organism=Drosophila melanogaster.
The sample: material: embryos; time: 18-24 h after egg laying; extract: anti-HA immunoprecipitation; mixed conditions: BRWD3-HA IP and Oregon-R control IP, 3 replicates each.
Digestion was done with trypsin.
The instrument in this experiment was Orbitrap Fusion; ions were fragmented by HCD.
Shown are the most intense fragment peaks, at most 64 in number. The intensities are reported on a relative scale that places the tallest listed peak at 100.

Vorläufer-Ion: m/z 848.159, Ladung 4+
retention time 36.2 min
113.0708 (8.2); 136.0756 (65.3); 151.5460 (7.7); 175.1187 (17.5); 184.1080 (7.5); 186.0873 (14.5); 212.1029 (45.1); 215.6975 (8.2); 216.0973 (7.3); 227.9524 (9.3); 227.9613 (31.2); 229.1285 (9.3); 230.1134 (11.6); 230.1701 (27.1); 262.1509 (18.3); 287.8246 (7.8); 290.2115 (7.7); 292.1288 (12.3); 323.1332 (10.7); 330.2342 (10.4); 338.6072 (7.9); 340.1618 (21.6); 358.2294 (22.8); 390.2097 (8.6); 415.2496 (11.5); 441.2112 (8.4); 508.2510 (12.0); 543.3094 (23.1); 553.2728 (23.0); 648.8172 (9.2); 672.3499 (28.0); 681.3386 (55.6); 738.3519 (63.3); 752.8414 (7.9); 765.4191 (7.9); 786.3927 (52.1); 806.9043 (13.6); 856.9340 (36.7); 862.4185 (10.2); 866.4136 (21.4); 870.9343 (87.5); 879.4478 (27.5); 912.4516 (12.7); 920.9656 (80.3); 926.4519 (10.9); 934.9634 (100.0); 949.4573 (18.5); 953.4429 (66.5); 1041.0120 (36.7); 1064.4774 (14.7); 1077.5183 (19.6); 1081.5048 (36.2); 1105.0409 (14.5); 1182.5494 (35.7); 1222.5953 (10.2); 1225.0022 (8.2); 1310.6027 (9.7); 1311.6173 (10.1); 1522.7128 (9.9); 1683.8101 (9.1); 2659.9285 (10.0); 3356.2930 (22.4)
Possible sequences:
1. [TMT6plex]-QGQEGGYQQRPPGQQPNQTQSQGQYQSR - 99%
PTMs: a TMT 6/10/11-plex tag on the N-terminus | Calculated mass: 3388.6096 Da | Share of listed intensity explained: 68% | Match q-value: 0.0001 | Precursor neutral mass: 3388.607 Da
What each peak is: 136.0756 -> immonium Y, 175.1187 -> y1, 184.1080 -> int PN-28, 186.0873 -> int GQ, 212.1029 -> int PN, 216.0973 -> int QS, 230.1134 -> int QT, 230.1701 -> cleaved tag, 262.1509 -> y2, 292.1288 -> int YQ, 330.2342 -> a1, 340.1618 -> int QPN, 358.2294 -> b1, 390.2097 -> y3, 415.2496 -> b2, 441.2112 -> int PNQT, 508.2510 -> int PPGQQ, 543.3094 -> b3, 553.2728 -> y4, 672.3499 -> b4, 738.3519 -> y6, 752.8414 -> y13-17^2+, 786.3927 -> b6, 806.9043 -> b13^2+, 862.4185 -> b14-17^2+, 866.4136 -> y7, 870.9343 -> b14^2+, 926.4519 -> b15-17^2+, 934.9634 -> b15^2+, 949.4573 -> b7, 953.4429 -> y8, 1064.4774 -> y9-17, 1077.5183 -> b8, 1081.5048 -> y9, 1182.5494 -> y10, 1310.6027 -> y11, 1311.6173 -> y11 iso1